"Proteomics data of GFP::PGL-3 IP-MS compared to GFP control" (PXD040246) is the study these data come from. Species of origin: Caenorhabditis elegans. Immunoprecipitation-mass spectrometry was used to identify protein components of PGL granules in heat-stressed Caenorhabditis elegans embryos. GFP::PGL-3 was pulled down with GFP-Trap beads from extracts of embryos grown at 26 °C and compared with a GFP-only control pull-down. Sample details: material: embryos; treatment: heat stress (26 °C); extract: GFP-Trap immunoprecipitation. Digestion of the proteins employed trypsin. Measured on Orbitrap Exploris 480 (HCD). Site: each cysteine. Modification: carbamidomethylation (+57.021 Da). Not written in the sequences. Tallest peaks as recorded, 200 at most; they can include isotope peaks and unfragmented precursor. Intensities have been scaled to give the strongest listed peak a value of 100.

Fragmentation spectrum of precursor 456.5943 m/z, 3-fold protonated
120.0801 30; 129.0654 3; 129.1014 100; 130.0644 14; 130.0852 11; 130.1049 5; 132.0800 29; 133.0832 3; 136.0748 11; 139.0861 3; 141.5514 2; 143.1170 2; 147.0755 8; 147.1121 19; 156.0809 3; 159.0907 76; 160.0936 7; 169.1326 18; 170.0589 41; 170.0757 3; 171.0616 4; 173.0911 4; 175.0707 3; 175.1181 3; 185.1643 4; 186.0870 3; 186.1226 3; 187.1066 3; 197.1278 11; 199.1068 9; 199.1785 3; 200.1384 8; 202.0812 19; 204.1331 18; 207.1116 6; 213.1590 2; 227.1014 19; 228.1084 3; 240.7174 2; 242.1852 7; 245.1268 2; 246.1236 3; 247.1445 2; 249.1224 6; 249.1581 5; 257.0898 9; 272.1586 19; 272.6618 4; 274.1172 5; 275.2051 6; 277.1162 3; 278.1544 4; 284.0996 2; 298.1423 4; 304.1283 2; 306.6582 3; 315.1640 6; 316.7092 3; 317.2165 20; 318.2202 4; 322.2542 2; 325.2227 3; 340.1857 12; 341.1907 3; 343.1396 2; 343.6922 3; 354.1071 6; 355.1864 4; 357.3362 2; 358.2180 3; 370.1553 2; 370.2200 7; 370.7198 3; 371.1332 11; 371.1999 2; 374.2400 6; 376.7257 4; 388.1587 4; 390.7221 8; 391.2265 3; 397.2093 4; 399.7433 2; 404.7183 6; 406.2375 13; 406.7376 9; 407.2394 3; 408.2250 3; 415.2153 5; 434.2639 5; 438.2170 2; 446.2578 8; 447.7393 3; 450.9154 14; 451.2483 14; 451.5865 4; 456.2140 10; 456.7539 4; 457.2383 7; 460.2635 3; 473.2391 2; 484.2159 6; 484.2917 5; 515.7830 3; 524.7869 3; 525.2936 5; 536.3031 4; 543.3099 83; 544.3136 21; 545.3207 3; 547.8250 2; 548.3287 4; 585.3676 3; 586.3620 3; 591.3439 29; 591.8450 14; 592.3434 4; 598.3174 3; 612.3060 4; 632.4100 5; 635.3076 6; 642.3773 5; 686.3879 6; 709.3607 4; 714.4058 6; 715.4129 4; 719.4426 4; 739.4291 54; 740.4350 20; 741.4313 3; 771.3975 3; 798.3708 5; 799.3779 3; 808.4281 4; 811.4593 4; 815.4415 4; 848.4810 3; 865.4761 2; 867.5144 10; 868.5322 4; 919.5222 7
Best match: WSNIKPVPELGK
Posterior probability: 0.99
Modified residues: none | Molecular formula: C64H102N16O17 | Precursor error: +0.1 ppm | Matched intensity: 62% | Species: Caenorhabditis elegans | Measured neutral mass: 1366.761 Da | Order taken from the database: none
Identified fragments: y1 = 147.1121, y2 = 204.1331, y3 = 317.2165, y4 = 446.2578, y5 = 543.3099, y5++ = 272.1586, y6 = 642.3773, y7 = 739.4291, y7++ = 370.2200, y8++ = 434.2639, y10++ = 547.8250, y11++ = 591.3439, b2 = 274.1172, b3 = 388.1587, y1-H2O = 129.1014, y1-NH3 = 130.0852, y2-H2O = 186.1226, y2-NH3 = 187.1066, b3-NH3 = 371.1332, b4-NH3 = 484.2159, b5-NH3 = 612.3060, b5-NH3++ = 306.6582, b6-NH3 = 709.3607, b6-NH3++ = 355.1864, b7-NH3 = 808.4281, b7-NH3++ = 404.7183, a2 = 246.1236, precursor-NH3+++ = 450.9154, int(PV-CO) = 169.1326, int(PV) = 197.1278, int(PE-CO) = 199.1068, int(SN) = 202.0812, int(PE) = 227.1014, int(IK) = 242.1852, int(SNI) = 315.1640, int(KPV) = 325.2227, int(PEL) = 340.1857, int(PVPEL) = 536.3031, immonium W = 159.0907, y1-H2O isotope = 130.1049, immonium W isotope = 160.0936, y5++ isotope = 272.6618, y3 isotope = 318.2202, int(PEL) isotope = 341.1907, y7++ isotope = 370.7198, precursor-NH3+++ isotope = 451.2483, precursor-NH3+++ 2nd isotope = 451.5865, y5 isotope = 544.3136, y5 2nd isotope = 545.3207, y11++ isotope = 591.8450, y11++ 2nd isotope = 592.3434, y7 isotope = 740.4350